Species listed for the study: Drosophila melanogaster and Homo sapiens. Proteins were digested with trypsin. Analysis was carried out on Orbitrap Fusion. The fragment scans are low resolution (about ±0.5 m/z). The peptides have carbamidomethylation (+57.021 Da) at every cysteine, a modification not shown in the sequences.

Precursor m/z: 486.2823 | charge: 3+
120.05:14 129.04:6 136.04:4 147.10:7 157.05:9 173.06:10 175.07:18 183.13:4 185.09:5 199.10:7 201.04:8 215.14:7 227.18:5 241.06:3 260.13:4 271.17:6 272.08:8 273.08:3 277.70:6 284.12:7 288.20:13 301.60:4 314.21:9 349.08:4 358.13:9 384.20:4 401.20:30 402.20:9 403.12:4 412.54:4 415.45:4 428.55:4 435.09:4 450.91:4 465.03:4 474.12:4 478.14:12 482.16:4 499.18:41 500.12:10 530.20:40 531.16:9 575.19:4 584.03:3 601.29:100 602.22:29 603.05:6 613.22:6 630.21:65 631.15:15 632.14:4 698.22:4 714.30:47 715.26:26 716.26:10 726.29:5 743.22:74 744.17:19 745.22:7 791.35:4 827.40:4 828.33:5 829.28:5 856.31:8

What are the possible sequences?
QRVDMLLAELLR
Confidence: confident

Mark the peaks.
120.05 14 ?
129.04 6 ?
136.04 4 ?
147.10 7 ?
157.05 9 y1-H2O+
173.06 10 ?
175.07 18 y1+
183.13 4 ?
185.09 5 ?
199.10 7 ?
201.04 8 y3++
215.14 7 ?
227.18 5 ?
241.06 3 ?
260.13 4 ?
271.17 6 ?
272.08 8 ?
273.08 3 ?
277.70 6 ?
284.12 7 ?
288.20 13 y2+
301.60 4 ?
314.21 9 ?
349.08 4 ?
358.13 9 y6++
384.20 4 ?
401.20 30 y3+
402.20 9 y3+ M+1
403.12 4 ?
412.54 4 ?
415.45 4 ?
428.55 4 ?
435.09 4 ?
450.91 4 ?
465.03 4 ?
474.12 4 ?
478.14 12 ?
482.16 4 b4-NH3+
499.18 41 b4+
500.12 10 b4+ M+1
530.20 40 y4+
531.16 9 y4+ M+1
575.19 4 ?
584.03 3 ?
601.29 100 y5+
602.22 29 y5+ M+1
603.05 6 ?
613.22 6 b5-NH3+
630.21 65 b5+
631.15 15 b5+ M+1
632.14 4 ?
698.22 4 ?
714.30 47 y6+
715.26 26 y6+ M+1
716.26 10 ?
726.29 5 b6-NH3+
743.22 74 b6+
744.17 19 b6+ M+1
745.22 7 ?
791.35 4 ?
827.40 4 y7+
828.33 5 ?
829.28 5 ?
856.31 8 b7+

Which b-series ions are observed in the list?
b4, b5, b6 and b7.

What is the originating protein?
Mediator of RNA polymerase II transcription subunit 6 (MED6, Q8MSX2, Drosophila melanogaster), residues 181 to 192.